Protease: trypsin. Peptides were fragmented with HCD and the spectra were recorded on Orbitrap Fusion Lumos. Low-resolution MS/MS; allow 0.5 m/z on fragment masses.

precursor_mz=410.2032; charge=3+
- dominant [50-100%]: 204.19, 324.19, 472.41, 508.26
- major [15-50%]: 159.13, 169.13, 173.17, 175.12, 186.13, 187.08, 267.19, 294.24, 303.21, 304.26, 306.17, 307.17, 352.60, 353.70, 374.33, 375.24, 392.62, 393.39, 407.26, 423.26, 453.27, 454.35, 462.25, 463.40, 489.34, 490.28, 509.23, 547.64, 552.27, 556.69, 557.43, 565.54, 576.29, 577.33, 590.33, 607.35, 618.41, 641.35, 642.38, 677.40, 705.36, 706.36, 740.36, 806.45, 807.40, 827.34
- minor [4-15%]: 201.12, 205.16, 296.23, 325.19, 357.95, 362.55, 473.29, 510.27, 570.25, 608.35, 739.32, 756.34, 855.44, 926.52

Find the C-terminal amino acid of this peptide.
Lysine, symbol K.

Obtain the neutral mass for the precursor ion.
1227.588 Da, obtained as 3 × (m/z − 1.00728).

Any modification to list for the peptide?
No, there is none to report.

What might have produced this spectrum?
VWHETSDAVGK
Reliability: 99%

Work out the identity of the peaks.
159.13,immonium W
186.13,y2-H2O
204.19,y2
303.21,y3
374.33,y4
423.26,b3
472.41,y9^2
489.34,y5
552.27,b4
565.54,y10^2
576.29,y6
677.40,y7
740.36,b6
806.45,y8
807.40,y8 13C
855.44,b7
926.52,b8